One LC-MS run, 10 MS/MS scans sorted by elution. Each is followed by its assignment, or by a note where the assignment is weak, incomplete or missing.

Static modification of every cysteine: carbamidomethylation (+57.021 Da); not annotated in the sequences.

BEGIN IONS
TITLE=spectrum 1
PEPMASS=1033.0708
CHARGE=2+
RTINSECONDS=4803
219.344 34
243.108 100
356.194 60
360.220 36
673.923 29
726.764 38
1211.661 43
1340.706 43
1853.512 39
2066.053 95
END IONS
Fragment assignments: 1211.661: y10 | 1340.706: y11 +E | 243.108: b2 +NQ | 356.194: b3 +L
Peptide call: NQLLQKEPDLRLENVQK, 0.90

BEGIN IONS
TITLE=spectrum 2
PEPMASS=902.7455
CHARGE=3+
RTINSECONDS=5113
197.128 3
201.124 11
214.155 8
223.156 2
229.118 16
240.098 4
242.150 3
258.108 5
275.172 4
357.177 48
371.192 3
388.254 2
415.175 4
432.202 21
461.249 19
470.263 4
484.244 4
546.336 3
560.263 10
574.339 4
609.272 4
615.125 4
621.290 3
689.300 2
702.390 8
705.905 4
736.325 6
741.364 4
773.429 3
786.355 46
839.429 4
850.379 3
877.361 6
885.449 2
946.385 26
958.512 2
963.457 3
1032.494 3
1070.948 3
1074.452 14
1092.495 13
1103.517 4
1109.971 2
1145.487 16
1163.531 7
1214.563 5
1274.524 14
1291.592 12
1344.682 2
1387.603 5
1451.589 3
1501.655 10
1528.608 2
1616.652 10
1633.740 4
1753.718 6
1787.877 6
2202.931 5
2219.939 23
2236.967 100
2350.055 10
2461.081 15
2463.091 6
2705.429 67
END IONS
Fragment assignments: 432.202: y3 +PCR | 560.263: y4 +Q | 689.300: y5 +E | 786.355: y6 +P | 946.385: y7 +C | 1074.452: y8 +Q | 1145.487: y9 +A | 1274.524: y10 +E | 1387.603: y11 +L | 1501.655: y12 +N | 1616.652: y13 +D | 1753.718: y14 +H | 877.361: y14 2+ | 2236.967: y19 | 2350.055: y20 +L | 229.118: b2 +VE | 357.177: b3 +Q | 470.263: b4 +L | 415.175: y3-NH3 | 2219.939: y19-NH3 | 1109.971: y19-H2O 2+ | 2461.081: y21-NH3 | 201.124: a2 | 214.155: QL-CO internal | 240.098: EQ-H2O internal | 242.150: QL internal | 258.108: EQ internal | 371.192: EQL internal
Peptide call: VEQLPSGLEHDNLEAQCPEQPCR, 0.99

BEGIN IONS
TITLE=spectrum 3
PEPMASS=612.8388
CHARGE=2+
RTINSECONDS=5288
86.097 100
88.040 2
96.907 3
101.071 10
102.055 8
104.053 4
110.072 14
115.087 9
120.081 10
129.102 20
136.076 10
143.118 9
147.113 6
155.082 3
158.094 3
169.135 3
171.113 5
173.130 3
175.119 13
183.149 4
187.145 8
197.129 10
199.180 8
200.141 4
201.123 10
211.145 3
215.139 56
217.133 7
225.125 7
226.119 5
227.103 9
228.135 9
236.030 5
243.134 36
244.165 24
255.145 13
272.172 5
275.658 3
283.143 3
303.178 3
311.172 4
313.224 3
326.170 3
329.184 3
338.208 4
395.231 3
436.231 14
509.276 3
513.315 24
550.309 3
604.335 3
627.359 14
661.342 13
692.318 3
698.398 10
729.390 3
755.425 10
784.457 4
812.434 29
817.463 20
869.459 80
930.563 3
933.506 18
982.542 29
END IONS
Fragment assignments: 175.119: y1 +R | 303.178: y2 +Q | 513.315: y4 +PL | 627.359: y5 +N | 698.398: y6 +A | 812.434: y8 +GG | 869.459: y9 +G | 982.542: y10 +L | 243.134: b2 +EL | 158.094: y1-NH3 | 225.125: b2-H2O | 338.208: b3-H2O | 395.231: b4-H2O | 509.276: b6-H2O | 102.055: a1 | 215.139: a2 | 143.118: LG-CO internal | 171.113: LG internal | 183.149: PL-CO internal | 211.145: PL internal | 228.135: LGG internal | 86.097: imm(L/I) | 101.071: imm(Q)
Peptide call: ELLGGGANPLQR, 0.99

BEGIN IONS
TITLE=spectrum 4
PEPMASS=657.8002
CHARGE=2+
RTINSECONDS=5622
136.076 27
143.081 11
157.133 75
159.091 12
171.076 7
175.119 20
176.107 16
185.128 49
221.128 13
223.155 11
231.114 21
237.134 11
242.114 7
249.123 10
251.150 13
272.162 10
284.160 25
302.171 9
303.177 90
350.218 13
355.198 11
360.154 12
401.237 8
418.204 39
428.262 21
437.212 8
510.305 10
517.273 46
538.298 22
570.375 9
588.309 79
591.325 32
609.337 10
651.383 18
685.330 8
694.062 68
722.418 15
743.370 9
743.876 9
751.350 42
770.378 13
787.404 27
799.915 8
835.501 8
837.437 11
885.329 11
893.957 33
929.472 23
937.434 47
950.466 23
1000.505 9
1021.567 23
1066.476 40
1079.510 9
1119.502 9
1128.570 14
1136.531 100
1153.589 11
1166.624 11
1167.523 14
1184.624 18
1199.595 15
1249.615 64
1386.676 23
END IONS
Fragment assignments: 175.119: y1 +R | 428.262: y4 +GPV | 591.325: y5 +Y | 751.350: y6 +C | 937.434: y7 +W | 1066.476: y8 +E | 1167.523: y9 +T | 249.123: b2 +FT | 231.114: b2-H2O | 360.154: b3-H2O | 221.128: a2 | 136.076: imm(Y) | 159.091: imm(W)
Peptide call: FTEWCYGPVR, 0.99
Likely co-fragmented peptide: LASTLVHLGEYQAAVDGAR (3+), giving 185.128: b2 | 272.162: b3 | 303.177: y3 | 418.204: y4 | 517.273: y5 | 588.309: y6 | 722.418: b7 | 787.404: y8 | 835.501: b8 | 950.466: y9 | 1021.567: b10 | 1079.510: y10 | 1136.531: y11 | 1184.624: b11 | 1249.615: y12 | 1386.676: y13

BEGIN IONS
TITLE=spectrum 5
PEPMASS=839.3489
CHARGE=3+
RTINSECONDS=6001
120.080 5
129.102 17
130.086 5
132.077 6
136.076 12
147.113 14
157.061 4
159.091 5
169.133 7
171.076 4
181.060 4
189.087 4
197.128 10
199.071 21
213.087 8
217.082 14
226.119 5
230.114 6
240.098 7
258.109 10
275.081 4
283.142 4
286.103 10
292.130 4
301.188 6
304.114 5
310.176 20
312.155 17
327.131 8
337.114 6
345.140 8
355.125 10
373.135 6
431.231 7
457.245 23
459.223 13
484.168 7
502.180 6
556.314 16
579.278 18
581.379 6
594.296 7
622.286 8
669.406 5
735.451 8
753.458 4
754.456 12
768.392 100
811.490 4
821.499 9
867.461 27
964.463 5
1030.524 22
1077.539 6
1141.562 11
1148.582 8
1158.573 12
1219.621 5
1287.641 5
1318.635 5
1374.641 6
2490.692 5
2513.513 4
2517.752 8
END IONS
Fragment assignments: 147.113: y1 +K | 310.176: y2 +Y | 579.278: y5 +PGD | 275.081: b2 +NC | 129.102: y1-H2O | 130.086: y1-NH3 | 136.076: imm(Y) | 159.091: imm(W)
Peptide call: NCEENDYTTWLAHSTDPGDYK, 0.60
Likely co-fragmented peptide: ESSSEQYVPDVFYK (2+), giving 217.082: b2 | 304.114: b3 | 457.245: y3 | 556.314: y4 | 768.392: y6 | 867.461: y7 | 1030.524: y8

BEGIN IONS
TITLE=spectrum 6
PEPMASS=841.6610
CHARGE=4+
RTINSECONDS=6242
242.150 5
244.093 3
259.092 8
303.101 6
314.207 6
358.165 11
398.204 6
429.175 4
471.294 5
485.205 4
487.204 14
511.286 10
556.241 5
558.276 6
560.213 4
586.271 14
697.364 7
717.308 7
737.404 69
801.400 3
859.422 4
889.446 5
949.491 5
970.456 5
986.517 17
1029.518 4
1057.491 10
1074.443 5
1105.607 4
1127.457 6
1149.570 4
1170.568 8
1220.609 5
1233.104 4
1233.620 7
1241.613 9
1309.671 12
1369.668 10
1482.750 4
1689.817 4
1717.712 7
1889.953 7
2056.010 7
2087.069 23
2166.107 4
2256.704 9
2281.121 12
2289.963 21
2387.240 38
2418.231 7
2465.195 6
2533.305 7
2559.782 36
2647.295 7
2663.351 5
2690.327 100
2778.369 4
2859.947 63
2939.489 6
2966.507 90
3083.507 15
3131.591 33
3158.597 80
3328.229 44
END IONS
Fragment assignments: 737.404: y6 | 949.491: y8 +PD | 2418.231: y22 | 2533.305: y23 +D | 2647.295: y24 +N | 2778.369: y25 +M | 358.165: b3 +VEE | 487.204: b4 +E | 586.271: b5 +V | 717.308: b6 +M | 1074.443: b9 +NDQ | 1689.817: y15-NH3 | 1889.953: y17-NH3 | 1127.457: b10-H2O | 558.276: a5
Peptide call: VEEEVMNDQALQALSDSLGTRQPDPQSHLR, 0.90

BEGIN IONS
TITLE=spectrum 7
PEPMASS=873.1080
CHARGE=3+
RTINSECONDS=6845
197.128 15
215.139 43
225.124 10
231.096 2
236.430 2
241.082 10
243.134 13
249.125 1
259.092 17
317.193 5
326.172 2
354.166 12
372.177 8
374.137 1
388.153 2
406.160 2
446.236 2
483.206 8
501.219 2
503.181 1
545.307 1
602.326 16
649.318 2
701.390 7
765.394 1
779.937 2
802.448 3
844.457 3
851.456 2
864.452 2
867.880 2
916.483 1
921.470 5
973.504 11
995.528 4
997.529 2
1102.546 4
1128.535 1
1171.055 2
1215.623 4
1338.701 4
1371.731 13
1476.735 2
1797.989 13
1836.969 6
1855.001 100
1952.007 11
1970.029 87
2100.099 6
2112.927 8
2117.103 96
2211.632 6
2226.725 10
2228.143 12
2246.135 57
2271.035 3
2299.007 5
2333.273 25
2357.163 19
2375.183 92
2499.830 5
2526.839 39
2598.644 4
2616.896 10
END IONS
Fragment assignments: 317.193: y3 +AAR | 446.236: y4 +E | 545.307: y5 +V | 602.326: y6 +G | 701.390: y7 +V | 802.448: y8 +T | 916.483: y9 +N | 973.504: y10 +G | 1102.546: y11 +E | 1215.623: y12 +L | 1371.731: y13 +R | 1797.989: y17 | 1855.001: y18 +G | 1970.029: y19 +D | 2117.103: y20 +F | 2246.135: y21 +E | 2375.183: y22 +E | 243.134: b2 +EI | 372.177: b3 +E | 501.219: b4 +E | 1952.007: y19-H2O | 2228.143: y21-H2O | 2357.163: y22-H2O | 225.124: b2-H2O | 354.166: b3-H2O | 483.206: b4-H2O | 215.139: a2 | 231.096: EE-CO internal | 241.082: EE-H2O internal | 259.092: EE internal | 388.153: EEF-H2O internal | 406.160: EEF internal
Peptide call: EIEEFDGLEALRLEGNTVGVEAAR, 0.99

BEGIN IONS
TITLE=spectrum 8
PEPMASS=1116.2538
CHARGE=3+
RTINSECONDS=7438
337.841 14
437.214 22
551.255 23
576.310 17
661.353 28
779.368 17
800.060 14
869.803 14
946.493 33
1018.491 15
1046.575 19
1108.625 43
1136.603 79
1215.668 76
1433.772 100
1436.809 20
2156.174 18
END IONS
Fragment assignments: 661.353: y6 | 946.493: y9 +VGE | 1215.668: y12 +VVA | 1136.603: b10 | 1433.772: b13 +PVT
Peptide call: [Gln->pyro-Glu]-QGLYDRLPPLPVTPGMEGAGVVVAVGEGVSDRK, 0.60

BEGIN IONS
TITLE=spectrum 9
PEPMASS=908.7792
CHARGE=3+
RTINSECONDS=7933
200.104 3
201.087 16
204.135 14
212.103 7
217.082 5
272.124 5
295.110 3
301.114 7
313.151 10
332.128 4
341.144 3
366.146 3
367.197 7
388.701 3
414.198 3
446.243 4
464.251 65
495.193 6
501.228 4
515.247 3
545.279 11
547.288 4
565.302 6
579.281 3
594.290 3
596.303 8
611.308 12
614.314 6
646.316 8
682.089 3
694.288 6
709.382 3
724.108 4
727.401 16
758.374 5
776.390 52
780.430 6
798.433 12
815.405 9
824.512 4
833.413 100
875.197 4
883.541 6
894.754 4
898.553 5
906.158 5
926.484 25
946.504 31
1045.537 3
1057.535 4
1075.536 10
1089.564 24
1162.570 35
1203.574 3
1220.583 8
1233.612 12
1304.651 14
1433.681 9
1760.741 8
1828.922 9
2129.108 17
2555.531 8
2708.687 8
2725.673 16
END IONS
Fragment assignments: 204.135: y2 +GK | 367.197: y3 +Y | 464.251: y4 +P | 565.302: y5 +T | 776.390: y7 +PN | 388.701: y7 2+ | 833.413: y8 +G | 946.504: y9 +L | 1075.536: y10 +E | 1162.570: y11 +S | 1233.612: y12 +A | 1304.651: y13 +A | 1433.681: y14 +E | 501.228: b5 | 614.314: b6 +L | 727.401: b7 +L | 798.433: b8 +A | 926.484: b9 +Q | 1089.564: b10 +Y | 1220.583: b11 +M | 547.288: y5-H2O | 758.374: y7-H2O | 815.405: y8-H2O | 1057.535: y10-H2O | 596.303: b6-H2O | 709.382: b7-H2O | 780.430: b8-H2O | 1203.574: b11-NH3 | 200.104: AQ internal | 201.087: AE internal | 212.103: PN internal | 217.082: SE internal | 272.124: AEA internal | 295.110: YM internal | 301.114: NGE internal | 313.151: PNT internal | 332.128: MAE internal | 366.146: YMA internal | 414.198: NGEL internal | 495.193: YMAE internal
Peptide call: VTNGELLAQYMAEAASELGPNTPYGK, 0.99

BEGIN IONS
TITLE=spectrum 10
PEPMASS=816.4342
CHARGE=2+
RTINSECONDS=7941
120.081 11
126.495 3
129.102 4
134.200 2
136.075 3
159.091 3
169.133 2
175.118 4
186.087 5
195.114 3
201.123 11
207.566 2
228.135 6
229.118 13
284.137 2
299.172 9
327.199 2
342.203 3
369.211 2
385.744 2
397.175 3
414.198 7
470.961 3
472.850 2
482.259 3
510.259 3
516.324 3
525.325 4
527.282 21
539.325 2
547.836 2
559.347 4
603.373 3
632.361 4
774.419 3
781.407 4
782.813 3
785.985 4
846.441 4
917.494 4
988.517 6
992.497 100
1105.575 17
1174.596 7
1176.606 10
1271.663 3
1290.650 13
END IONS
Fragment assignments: 175.118: y1 +R | 781.407: y6 | 992.497: y8 +PN | 1105.575: y9 +L | 1176.606: y10 +A | 1290.650: y11 +N | 229.118: b2 +DL | 342.203: b3 +L | 527.282: b5 +NA | 632.361: y5-H2O | 510.259: b5-NH3 | 201.123: a2 | 186.087: NA internal | 228.135: LN internal | 299.172: LNA internal | 120.081: imm(F)
Peptide call: DLLNALPNMFINTR, 0.99

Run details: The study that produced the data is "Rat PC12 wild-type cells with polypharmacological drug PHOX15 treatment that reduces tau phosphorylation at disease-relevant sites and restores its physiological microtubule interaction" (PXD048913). The sample material stems from Rattus norvegicus. NGF-differentiated PC12 cells were lysed in 8 M urea, reduced, alkylated and digested with trypsin/Lys-C; phosphopeptides were enriched with TiO2. Nano-LC on a PepMap C18 column, 180 min gradient, Q Exactive, label-free quantification. Proteins were cut into peptides with trypsin. Mass spectrometer: Q Exactive.